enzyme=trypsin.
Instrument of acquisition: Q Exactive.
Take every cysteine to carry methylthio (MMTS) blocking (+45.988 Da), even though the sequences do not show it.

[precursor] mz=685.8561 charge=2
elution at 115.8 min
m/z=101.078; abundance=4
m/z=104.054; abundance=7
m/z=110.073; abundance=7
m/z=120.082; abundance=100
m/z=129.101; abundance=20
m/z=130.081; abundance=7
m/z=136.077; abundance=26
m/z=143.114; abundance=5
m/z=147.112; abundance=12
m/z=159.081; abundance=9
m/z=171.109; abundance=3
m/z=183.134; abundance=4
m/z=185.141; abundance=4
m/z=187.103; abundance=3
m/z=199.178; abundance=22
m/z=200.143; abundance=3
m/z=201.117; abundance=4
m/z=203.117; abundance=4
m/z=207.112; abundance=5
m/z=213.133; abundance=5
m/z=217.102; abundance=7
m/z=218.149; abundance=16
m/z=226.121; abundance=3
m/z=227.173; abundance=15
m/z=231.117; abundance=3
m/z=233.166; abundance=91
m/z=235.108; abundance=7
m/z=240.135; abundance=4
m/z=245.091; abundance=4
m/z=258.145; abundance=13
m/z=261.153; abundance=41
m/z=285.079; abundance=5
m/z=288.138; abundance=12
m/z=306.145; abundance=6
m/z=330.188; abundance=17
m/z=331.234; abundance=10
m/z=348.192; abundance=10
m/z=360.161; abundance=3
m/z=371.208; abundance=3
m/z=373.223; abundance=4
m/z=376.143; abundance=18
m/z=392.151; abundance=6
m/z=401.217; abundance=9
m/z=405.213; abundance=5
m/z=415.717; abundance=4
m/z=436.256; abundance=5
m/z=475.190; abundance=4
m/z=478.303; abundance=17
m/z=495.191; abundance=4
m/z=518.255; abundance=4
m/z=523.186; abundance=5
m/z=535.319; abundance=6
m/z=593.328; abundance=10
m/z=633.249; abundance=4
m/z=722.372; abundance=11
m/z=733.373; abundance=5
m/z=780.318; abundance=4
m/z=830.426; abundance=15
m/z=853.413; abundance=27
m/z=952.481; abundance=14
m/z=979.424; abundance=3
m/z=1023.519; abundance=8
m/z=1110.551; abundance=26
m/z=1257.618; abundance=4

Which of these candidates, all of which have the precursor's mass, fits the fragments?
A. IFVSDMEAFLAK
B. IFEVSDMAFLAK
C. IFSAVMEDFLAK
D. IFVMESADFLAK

C, that is, IFSAVMEDFLAK.

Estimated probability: 0.99
Marked peaks: immonium M at 104.054, immonium F at 120.082, y1-H2O at 129.101, y1 at 147.112, internal FS-CO at 207.112, y2 at 218.149, internal VM at 231.117, a2 at 233.166, internal FS at 235.108, internal SAV-H2O at 240.135, internal SAV at 258.145, internal FSA at 306.145, y3 at 331.234, b3 at 348.192, internal VME at 360.161, b4-H2O at 401.217, internal FSAV at 405.213, y4 at 478.303, internal MEDF at 523.186, y5 at 593.328, y6 at 722.372, y7 at 853.413, y8 at 952.481, y9 at 1023.519, y10 at 1110.551, y11 at 1257.618